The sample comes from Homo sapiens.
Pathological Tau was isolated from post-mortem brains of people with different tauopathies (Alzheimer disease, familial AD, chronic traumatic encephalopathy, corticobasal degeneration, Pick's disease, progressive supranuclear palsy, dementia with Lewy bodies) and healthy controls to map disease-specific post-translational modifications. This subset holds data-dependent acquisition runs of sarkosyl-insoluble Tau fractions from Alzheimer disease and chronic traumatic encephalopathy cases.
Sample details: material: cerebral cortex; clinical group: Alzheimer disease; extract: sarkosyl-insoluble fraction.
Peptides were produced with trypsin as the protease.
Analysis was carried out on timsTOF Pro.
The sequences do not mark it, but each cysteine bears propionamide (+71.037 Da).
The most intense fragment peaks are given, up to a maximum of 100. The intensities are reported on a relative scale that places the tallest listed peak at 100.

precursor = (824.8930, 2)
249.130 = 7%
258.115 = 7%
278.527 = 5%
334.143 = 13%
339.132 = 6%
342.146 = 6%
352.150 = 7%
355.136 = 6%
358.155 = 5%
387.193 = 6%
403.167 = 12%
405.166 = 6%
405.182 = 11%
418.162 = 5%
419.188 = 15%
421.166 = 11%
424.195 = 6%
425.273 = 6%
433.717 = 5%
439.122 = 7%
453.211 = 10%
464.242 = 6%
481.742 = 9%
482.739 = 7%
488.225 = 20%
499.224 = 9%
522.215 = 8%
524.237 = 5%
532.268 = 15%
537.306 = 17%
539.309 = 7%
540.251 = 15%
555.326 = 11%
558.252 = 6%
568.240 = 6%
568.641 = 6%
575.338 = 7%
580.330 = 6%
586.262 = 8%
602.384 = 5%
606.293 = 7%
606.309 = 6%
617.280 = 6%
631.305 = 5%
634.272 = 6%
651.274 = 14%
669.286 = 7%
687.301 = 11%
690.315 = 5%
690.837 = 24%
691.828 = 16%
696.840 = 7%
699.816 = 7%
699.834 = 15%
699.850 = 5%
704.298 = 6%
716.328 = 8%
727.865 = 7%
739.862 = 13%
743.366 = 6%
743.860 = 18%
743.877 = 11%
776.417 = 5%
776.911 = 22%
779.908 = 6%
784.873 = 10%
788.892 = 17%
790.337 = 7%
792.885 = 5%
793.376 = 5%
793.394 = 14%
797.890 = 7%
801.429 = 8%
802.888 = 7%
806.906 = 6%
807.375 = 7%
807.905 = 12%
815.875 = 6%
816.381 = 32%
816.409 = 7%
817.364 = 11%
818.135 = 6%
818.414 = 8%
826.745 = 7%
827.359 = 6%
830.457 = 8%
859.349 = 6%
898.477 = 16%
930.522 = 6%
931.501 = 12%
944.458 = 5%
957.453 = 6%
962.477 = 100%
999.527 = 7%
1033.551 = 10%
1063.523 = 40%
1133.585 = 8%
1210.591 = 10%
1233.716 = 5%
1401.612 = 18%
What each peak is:
y5+ 555.33
y8+ 962.48
y8++ 481.74
y9+ 1063.52
y9++ 532.27
y10+ 1210.59
y12++ 699.83
y13++ 743.37
b3+ 352.15
b6+ 687.30
b12+ 1401.61
y5-H2O+ 537.31
y7-CH4SO+ 801.43
y8-CH4SO+ 898.48
y8-H2O+ 944.46
y9-CH4SO+ 999.53
y12-H2O++ 690.84
b3-H2O+ 334.14
b4-H2O+ 421.17
b5-H2O+ 568.24
b6-H2O+ 669.29
precursor-CH4SO++ 792.89
precursor-H2O++ 815.88
precursor-NH3++ 816.38
Call: YSTSFTPM(+15.99)YHAVTK
Confidence: fair, 80%
Close rivals: YSTSFTP(+15.99)MYHAVTK, speculative, 20%
The fragments leave the site open.
From protein: Glutathione reductase, mitochondrial (GSR, P00390)